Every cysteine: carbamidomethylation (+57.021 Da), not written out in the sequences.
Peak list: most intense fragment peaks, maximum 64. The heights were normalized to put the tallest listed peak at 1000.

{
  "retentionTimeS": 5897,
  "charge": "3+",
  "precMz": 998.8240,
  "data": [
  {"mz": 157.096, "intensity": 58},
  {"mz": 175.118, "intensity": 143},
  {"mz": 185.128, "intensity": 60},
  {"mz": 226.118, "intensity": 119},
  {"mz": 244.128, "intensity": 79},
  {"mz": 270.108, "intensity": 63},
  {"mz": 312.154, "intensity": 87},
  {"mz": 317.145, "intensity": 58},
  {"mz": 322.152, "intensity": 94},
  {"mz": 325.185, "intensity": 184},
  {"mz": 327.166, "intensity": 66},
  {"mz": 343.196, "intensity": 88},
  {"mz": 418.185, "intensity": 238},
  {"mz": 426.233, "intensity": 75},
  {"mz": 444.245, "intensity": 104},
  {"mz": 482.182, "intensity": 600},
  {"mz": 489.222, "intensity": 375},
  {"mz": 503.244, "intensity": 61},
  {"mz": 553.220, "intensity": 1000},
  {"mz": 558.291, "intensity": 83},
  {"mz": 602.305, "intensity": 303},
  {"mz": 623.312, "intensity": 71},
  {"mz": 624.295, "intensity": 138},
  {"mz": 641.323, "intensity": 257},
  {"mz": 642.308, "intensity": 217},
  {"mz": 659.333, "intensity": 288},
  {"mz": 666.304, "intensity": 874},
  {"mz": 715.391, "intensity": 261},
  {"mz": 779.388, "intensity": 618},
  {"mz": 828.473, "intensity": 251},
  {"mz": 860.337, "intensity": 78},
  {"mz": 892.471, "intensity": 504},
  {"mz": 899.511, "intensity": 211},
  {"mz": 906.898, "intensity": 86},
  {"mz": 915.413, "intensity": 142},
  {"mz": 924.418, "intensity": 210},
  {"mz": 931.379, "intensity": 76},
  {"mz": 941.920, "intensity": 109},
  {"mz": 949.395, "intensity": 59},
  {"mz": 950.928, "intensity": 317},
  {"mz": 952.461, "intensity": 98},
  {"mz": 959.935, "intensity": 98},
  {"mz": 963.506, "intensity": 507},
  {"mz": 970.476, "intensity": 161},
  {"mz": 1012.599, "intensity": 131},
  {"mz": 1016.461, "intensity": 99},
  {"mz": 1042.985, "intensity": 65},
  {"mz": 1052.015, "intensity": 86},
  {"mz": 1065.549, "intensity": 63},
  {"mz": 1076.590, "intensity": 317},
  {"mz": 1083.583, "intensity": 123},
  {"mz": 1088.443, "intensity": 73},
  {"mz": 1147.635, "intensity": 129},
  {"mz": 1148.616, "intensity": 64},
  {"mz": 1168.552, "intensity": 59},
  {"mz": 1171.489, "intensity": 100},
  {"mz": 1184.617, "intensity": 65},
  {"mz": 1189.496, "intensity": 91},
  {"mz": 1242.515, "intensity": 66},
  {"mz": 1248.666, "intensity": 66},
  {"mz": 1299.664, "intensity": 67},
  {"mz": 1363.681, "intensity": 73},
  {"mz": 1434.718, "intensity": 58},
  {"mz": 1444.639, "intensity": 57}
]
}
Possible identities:
  GVSVTNTPDVLTDCTADTALALLLACM(+15.99)R: 0.99
Elemental formula: C124H212N34O45S3
Intensity explained: 78%
Backbone bonds with an ion: 21 of 27
Measured neutral mass: 2993.450 Da
Order taken from the database: G1-V2, P8-V10, L11-T12, D13-T15
Marked peaks: y1 = 175.118, y2 = 322.152, y3 = 482.182, y4 = 553.220, y5 = 666.304, y6 = 779.388, y7 = 892.471, y8 = 963.506, y9 = 1076.590, y10 = 1147.635, y11 = 1248.666, y12 = 1363.681, y13 = 1434.718, y21++ = 1168.552, b2 = 157.096, b3 = 244.128, b4 = 343.196, b5 = 444.245, b6 = 558.291, b7 = 659.333, b10 = 970.476, b12 = 1184.617, y3-CH4SO = 418.185, y4-CH4SO = 489.222, y5-CH4SO = 602.305, y6-CH4SO = 715.391, y7-CH4SO = 828.473, y8-CH4SO = 899.511, y9-CH4SO = 1012.599, b3-H2O = 226.118, b4-H2O = 325.185, b5-H2O = 426.233, b7-H2O = 641.323, b7-NH3 = 642.308, b10-H2O = 952.461, b11-H2O = 1065.549, internal AL = 185.128, internal PDV = 312.154, internal TNT = 317.145

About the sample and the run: Derived from Marchantia polymorpha. Conditions of this sample: run type: fraction series; material: thallus with rhizoids; pooled conditions: Tak-1, Tak-2, Mpfer-1, Mpmri-1; extract: strong cation exchange fractionation; fraction: SCX fraction 5. Proteins were subjected to digestion with trypsin. Acquisition: HCD on Q Exactive Plus.